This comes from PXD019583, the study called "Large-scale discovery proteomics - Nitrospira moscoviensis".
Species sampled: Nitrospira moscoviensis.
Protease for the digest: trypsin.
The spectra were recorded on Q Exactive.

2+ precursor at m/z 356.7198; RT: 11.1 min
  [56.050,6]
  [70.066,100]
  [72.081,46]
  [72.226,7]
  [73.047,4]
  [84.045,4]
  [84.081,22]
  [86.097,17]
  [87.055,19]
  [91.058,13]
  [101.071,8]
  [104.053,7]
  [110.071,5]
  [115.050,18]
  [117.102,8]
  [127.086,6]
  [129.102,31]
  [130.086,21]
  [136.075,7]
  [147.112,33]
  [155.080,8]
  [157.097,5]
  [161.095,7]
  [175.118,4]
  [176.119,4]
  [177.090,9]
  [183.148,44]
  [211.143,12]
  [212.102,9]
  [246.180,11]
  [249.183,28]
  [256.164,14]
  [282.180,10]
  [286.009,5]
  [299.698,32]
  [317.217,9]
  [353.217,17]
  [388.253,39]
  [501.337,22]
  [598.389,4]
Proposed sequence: GGPIAAVK (0.99)
Modified residues: none
Molecular formula: C32H57N9O9
Monoisotopic mass: 711.4279 Da
Explained intensity: 80%
Bond coverage: 6 of 7
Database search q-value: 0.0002
Taxon: Nitrospira moscoviensis
Order taken from the database: none
Peak annotations: {"147.112": "y(1) +K", "246.180": "y(2) +V", "317.217": "y(3) +A", "388.253": "y(4) +A", "501.337": "y(5) +I", "598.389": "y(6) +P", "299.698": "y(6)^2", "115.050": "b(2) +GG", "212.102": "b(3) +P", "129.102": "y(1)-H2O", "130.086": "y(1)-NH3", "87.055": "a(2)", "127.086": "int. GP-CO", "155.080": "int. GP", "183.148": "int. PI-CO", "211.143": "int. PI", "256.164": "int. IAA", "282.180": "int. PIA", "353.217": "int. PIAA", "70.066": "imm. P", "72.081": "imm. V", "84.081": "imm. K-NH3", "86.097": "imm. L/I"}